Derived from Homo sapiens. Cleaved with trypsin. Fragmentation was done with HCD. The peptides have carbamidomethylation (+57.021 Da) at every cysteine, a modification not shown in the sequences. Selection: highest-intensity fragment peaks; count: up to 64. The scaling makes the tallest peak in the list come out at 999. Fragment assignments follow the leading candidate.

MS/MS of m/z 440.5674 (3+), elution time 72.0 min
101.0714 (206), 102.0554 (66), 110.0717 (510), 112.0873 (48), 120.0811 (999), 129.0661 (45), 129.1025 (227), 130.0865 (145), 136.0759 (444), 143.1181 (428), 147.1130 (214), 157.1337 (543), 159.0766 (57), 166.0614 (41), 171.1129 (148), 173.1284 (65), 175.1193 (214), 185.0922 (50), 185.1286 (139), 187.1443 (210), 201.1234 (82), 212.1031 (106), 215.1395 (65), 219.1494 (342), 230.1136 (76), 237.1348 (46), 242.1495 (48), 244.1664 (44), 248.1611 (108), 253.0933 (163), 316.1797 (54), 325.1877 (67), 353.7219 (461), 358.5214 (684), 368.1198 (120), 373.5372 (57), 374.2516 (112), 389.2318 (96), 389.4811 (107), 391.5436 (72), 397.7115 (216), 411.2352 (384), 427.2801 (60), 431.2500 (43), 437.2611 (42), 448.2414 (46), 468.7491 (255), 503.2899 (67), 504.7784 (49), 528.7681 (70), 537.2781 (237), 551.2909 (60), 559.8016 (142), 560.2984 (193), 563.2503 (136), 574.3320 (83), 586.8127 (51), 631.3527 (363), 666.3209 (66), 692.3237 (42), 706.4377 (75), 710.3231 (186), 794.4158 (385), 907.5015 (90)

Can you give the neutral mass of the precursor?
In daltons, 1318.680, from (m/z − 1.00728) × 3.

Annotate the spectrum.
110.0717 is imm H, 112.0873 is imm R-NH3, 120.0811 is imm F, 136.0759 is imm Y, 175.1193 is y1+, 219.1494 is a2+, 353.7219 is y5++, 358.5214 is y8+++, 368.1198 is int. HDN(deam), 391.5436 is y9+++, 411.2352 is y6++, 427.2801 is y3-NH3+, 468.7491 is y7++, 528.7681 is y8-NH3++, 537.2781 is y8++, 586.8127 is y9++, 706.4377 is y5+

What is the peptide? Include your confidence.
FVHDN(deam)YVIRR (confidence 0.99)